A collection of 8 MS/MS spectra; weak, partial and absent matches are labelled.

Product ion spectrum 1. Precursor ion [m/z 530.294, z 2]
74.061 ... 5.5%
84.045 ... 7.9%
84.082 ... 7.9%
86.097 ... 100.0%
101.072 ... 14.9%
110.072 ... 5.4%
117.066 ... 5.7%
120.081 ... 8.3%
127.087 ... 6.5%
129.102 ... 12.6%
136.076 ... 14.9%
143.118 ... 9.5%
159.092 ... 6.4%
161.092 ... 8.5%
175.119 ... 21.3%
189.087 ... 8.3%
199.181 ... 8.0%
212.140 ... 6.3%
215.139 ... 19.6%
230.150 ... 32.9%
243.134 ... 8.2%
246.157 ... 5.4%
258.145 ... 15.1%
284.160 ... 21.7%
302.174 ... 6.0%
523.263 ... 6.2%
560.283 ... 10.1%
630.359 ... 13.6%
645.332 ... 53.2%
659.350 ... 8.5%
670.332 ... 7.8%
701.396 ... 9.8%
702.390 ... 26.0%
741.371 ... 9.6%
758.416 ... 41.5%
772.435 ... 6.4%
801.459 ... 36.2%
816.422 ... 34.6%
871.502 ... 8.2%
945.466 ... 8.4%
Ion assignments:
74.061 imm T
86.097 imm L/I
161.092 a2
175.119 y1
189.087 b2
215.139 internal-TI
246.157 y2
284.160 b3-18
302.174 b3
645.332 y6
758.416 y7
871.502 y8
Potential peptides:
1) STIIGD(cam)AVAR	70%

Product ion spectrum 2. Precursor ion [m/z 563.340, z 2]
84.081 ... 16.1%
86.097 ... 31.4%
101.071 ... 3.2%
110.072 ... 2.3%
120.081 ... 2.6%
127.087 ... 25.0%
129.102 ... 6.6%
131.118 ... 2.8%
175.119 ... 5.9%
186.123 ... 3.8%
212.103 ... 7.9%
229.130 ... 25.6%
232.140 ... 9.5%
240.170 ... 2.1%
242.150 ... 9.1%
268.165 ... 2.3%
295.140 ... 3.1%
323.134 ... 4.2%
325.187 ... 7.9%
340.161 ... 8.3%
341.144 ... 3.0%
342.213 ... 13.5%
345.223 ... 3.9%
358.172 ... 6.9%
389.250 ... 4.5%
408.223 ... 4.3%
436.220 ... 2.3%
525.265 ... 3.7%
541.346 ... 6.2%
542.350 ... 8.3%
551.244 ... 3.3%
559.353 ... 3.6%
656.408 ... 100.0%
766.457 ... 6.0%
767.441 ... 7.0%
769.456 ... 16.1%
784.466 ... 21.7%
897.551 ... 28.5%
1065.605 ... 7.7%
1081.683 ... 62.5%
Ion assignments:
86.097 imm L/I
101.071 imm Q
175.119 y1
212.103 b2-17
229.130 b2
242.150 internal-LQ
268.165 internal-PGI
325.187 b3-17
342.213 b3
389.250 y3
541.346 y5-18
559.353 y5
656.408 y6
766.457 y7-18
767.441 y7-17
784.466 y7
897.551 y8
Potential peptides:
1) GK(carb)LQPGITLR	75%
2) (carb)-GKLQPGITLR	10%
The peaks do not settle the modification site.
From protein: Aconitate hydratase B (acnB, Q9I2V5); Species: Pseudomonas aeruginosa

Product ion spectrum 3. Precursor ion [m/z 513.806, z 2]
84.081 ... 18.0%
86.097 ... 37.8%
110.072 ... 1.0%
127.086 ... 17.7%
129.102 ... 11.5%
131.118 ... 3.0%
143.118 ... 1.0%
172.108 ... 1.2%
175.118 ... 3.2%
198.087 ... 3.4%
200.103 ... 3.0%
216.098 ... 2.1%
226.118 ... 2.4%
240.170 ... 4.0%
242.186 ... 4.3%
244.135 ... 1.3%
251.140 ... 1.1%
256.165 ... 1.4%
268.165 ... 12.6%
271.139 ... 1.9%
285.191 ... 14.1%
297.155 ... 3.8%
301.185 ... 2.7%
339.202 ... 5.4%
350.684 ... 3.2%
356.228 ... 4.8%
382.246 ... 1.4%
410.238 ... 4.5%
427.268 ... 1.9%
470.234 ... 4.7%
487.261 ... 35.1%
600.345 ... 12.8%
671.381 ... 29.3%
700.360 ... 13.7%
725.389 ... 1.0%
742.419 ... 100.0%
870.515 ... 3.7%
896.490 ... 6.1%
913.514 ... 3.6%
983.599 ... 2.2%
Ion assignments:
86.097 imm L/I
175.118 y1
198.087 internal-NT-18
216.098 internal-NT
244.135 y4^2
256.165 internal-AAL
268.165 b2-17
285.191 b2
339.202 b3-17
356.228 b3
410.238 b4-17
427.268 b4
470.234 y4-17
487.261 y4
600.345 y5
671.381 y6
725.389 y7-17
742.419 y7
896.490 y8-17
913.514 y8
Potential peptides:
1) LK(carb)AALPNTR	90%
Molecular formula: C44H79N15O13; Theoretical neutral mass: 1025.5982 Da; Cleavages seen: 6 of 8

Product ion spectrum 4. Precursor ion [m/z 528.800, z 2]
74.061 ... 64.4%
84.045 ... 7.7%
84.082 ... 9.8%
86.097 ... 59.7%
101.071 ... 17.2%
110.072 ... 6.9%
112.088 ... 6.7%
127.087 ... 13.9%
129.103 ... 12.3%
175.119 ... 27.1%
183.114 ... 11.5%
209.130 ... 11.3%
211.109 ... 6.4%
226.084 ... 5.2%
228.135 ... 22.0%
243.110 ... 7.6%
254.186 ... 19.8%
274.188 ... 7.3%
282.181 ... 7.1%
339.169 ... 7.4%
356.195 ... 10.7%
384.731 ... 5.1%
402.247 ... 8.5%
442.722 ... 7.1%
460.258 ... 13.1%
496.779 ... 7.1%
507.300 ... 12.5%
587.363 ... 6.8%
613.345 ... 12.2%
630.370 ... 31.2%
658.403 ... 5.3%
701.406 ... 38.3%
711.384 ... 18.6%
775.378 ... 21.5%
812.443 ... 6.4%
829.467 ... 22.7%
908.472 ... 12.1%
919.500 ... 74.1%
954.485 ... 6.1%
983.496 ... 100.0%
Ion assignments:
84.045 imm Q-17
86.097 imm L/I
101.071 imm Q
112.088 imm R-17
175.119 y1
211.109 b2-17
228.135 b2
274.188 y2
339.169 b3-17
356.195 b3
402.247 y3
613.345 y5-17
630.370 y5
701.406 y6
812.443 y7-17
829.467 y7
Potential peptides:
1) LNQAGK(carb)QVR	90%
Molecular formula: C43H77N17O14; Theoretical neutral mass: 1055.5836 Da; Cleavages seen: 6 of 8

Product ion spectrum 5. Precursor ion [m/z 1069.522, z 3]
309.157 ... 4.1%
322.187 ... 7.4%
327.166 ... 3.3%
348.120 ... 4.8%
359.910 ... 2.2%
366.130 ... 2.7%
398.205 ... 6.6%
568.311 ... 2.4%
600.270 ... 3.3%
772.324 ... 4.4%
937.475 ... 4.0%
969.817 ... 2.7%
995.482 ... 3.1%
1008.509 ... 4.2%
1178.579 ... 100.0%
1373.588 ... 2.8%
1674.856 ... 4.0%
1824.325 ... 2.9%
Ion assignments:
309.157 internal-QPT-18
322.187 y2
327.166 internal-QPT
398.205 internal-PTQA
568.311 internal-PASALQ
600.270 y4
772.324 y6
1178.579 y10
1674.856 y15
Potential peptides:
1) NDTSNPYATPASALQPTQAVPPVIGDYDFR as its M+1 isotope	60%

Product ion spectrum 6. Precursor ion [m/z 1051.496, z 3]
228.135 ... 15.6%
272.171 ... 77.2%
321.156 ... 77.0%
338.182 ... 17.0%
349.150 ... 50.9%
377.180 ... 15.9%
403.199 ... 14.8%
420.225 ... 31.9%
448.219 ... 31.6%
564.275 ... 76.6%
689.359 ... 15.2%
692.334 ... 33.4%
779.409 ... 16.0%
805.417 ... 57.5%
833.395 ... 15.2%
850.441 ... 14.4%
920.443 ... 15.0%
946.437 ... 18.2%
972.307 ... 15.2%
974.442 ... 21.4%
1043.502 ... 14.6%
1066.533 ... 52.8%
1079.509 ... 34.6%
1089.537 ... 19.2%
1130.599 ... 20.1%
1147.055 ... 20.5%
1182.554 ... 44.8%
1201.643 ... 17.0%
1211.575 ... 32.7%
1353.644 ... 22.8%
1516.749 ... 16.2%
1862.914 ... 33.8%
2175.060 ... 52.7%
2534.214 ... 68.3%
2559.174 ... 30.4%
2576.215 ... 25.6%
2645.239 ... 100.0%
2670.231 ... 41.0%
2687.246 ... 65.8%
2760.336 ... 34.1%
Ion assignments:
228.135 internal-VQ
321.156 y2-17
338.182 y2
349.150 b4
377.180 internal-GGYV
420.225 a5
448.219 b5
564.275 y4
689.359 b7
692.334 y5
805.417 y6
920.443 y7
1079.509 y17-17^2
1182.554 y9
1353.644 y10
2175.060 y17
2559.174 y20-18
2687.246 y21-18
Potential peptides:
1) AGGYVQLEC(cam)PPHVVEYK(carb)DFDIQPEYR	40%

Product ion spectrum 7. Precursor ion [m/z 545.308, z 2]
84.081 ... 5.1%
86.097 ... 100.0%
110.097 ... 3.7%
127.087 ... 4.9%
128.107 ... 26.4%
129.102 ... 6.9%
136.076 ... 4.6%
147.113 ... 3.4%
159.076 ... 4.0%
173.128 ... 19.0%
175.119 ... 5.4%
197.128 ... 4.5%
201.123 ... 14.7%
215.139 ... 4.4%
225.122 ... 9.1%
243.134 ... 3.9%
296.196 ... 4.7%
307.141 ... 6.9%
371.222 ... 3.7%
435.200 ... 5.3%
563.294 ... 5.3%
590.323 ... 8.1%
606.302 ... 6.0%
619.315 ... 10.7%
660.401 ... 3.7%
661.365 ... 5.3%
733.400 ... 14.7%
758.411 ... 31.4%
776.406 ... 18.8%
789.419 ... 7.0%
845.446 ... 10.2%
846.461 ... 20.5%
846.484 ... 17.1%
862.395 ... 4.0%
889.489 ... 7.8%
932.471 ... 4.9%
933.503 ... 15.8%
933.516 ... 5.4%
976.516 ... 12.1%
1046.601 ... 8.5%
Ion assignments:
84.081 imm K-17
86.097 imm L/I
129.102 y1-18
147.113 y1
173.128 a2
201.123 b2
296.196 b3-18
307.141 y2
435.200 y3
606.302 y4
776.406 y6
889.489 y7
976.516 y8
Potential peptides:
1) ISLGIK(carb)QC(cam)K	90%
Molecular formula: C46H84N14O14S; Theoretical neutral mass: 1088.6012 Da; Cleavages seen: 7 of 8; From protein: Small ribosomal subunit protein bS1 (rpsA, Q9HZ71); Species: Pseudomonas aeruginosa

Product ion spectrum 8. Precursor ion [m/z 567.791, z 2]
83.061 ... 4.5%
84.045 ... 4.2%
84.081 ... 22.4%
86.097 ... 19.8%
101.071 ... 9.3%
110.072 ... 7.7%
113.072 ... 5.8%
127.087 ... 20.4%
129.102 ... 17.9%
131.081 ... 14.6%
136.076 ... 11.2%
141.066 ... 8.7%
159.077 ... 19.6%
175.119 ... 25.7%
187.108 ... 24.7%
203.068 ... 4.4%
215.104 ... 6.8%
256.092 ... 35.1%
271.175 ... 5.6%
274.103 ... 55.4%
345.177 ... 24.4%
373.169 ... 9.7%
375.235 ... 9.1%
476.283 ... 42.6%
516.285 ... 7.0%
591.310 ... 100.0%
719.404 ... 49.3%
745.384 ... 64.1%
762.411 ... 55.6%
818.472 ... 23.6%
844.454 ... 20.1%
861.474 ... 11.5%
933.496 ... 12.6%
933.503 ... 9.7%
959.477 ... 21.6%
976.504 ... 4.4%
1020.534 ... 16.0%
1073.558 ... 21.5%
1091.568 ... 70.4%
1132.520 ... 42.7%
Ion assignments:
86.097 imm L/I
131.081 a2
141.066 b2-18
159.077 b2
175.119 y1
187.108 internal-DV-28
203.068 internal-SD
215.104 internal-DV
256.092 b3-18
271.175 y2-17
274.103 b3
345.177 a4
373.169 b4
375.235 y3
476.283 y4
591.310 y5
745.384 y6-17
762.411 y6
844.454 y7-17
861.474 y7
959.477 y8-17
976.504 y8
Potential peptides:
1) ASDVK(carb)DTSLR	90%
Molecular formula: C45H79N15O19; Theoretical neutral mass: 1133.5677 Da; Cleavages seen: 7 of 9; From protein: DNA-directed RNA polymerase subunit beta (rpoB, Q51561); Species: Pseudomonas aeruginosa

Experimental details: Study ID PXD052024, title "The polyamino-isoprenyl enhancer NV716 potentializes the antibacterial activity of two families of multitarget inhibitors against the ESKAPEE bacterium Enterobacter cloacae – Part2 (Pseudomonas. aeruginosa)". Material from Pseudomonas aeruginosa BWHPSA046 was analysed. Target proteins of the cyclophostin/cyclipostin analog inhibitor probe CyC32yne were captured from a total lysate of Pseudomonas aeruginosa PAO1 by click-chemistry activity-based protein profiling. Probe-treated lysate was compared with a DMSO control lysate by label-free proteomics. Protease used: trypsin. The instrument in this experiment was Q Exactive Plus. Fragment peaks have been charge-reduced to 1+ wherever their charge could be determined.